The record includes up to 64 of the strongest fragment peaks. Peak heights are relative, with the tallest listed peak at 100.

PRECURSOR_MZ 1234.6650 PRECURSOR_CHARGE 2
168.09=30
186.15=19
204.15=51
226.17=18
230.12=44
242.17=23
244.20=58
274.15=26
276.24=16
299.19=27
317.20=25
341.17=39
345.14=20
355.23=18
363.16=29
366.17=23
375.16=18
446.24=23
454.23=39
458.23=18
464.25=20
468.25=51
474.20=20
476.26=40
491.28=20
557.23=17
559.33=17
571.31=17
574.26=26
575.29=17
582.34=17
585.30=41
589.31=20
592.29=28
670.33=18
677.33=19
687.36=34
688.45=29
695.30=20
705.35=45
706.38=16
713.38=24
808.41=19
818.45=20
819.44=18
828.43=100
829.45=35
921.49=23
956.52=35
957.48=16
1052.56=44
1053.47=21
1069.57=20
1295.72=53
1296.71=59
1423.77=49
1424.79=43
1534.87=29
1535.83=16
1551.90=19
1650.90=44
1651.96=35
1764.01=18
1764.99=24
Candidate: TQSFQLIVQGAPELKPNEIMPK - 99%
Elemental formula: C111H182N28O33S
Theoretical neutral mass: 2467.3145 Da
Precursor mass error: +0.4 ppm
Protein match: Basal cell adhesion molecule (Bcam, Q9R069)
Protein positions: 431-452
Species: Mus musculus
Precursor neutral mass: 2467.315 Da
Interpreted peaks: 828.43 = y7+, 244.20 = y2+, 1295.72 = y11+, 1423.77 = y13+, 705.35 = b6+, 1650.90 = y15+, 1052.56 = y9-NH3+, 230.12 = b2+, 1424.79 = y13+ 13C, 956.52 = y8+, 829.45 = y7+ 13C, 1651.96 = y15+ 13C, 687.36 = b6-H2O+, 1534.87 = y14-NH3+, 592.29 = b5+, 299.19 = b3-H2O+, 574.26 = b5-H2O+, 317.20 = b3+, 1764.99 = y16+ 13C, 713.38 = y6-H2O+, 446.24 = b4-H2O+, 1053.47 = y9-NH3+ 13C, 818.45 = b7+, 464.25 = b4+, 1069.57 = y9+, 1551.90 = y14+, 677.33 = a6+, 375.16 = y3+, 1764.01 = y16+, 226.17 = y2-H2O+, 957.48 = y8+ 13C, 1535.83 = y14-NH3+ 13C, 706.38 = b6+ 13C

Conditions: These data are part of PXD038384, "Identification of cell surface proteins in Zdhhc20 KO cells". Taxonomy: Mus musculus. The digestion used trypsin. How were the spectra acquired? On Orbitrap Fusion Lumos, using HCD. Fragment tolerance: 0.5 m/z.